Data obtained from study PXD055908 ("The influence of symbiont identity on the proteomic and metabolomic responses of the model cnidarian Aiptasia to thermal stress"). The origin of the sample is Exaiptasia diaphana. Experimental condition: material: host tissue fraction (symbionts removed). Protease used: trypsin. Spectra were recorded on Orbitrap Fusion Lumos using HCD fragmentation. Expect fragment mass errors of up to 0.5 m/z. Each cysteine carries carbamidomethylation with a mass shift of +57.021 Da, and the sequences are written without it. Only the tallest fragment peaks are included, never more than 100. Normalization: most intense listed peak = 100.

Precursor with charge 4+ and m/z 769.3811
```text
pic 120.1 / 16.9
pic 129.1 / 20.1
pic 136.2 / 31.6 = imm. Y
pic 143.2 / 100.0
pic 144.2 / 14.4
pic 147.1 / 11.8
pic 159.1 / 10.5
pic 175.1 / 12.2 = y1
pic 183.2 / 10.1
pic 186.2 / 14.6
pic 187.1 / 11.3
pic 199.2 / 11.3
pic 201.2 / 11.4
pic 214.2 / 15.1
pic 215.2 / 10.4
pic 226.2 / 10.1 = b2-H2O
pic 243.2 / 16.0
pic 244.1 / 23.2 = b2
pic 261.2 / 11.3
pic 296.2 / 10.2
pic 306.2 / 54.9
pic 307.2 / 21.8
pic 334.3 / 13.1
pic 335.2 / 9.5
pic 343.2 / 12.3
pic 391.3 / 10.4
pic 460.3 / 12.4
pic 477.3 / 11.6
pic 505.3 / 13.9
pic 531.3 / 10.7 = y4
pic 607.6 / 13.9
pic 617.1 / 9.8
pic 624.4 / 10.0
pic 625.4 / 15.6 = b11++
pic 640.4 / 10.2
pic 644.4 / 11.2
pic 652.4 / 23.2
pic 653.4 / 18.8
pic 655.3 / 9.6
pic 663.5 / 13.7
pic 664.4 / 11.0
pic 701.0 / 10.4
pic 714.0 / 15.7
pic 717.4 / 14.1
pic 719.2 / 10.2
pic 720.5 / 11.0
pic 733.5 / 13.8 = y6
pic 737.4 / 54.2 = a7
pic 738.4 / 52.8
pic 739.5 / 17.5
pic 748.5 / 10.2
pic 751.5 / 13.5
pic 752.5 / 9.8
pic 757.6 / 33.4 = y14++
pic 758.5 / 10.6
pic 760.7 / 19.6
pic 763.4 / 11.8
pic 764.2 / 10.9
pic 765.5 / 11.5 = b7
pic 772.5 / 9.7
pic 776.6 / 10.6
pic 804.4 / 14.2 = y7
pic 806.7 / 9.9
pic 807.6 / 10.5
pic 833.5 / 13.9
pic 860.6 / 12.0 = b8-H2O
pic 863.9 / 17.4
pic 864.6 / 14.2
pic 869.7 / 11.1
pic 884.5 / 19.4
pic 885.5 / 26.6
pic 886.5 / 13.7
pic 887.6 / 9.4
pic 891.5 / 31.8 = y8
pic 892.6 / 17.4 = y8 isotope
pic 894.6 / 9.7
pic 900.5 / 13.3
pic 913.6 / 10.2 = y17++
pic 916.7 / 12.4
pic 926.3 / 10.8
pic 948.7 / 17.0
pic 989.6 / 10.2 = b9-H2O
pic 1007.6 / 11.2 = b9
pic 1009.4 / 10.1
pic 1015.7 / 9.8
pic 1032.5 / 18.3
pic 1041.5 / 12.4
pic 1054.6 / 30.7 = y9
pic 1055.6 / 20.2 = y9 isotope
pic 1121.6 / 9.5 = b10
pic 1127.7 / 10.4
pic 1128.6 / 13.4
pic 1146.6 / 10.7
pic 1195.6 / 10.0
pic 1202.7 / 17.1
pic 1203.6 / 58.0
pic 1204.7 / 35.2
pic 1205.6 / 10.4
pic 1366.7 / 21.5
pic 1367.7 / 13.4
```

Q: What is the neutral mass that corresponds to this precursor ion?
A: 3073.495 Da [(m/z − 1.00728) × 4].

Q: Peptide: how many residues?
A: The peptide is 28 residues long.

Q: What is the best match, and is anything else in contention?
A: {"ENLTLHGLENQVNVSTGDVYSASDIKDR": "99%"}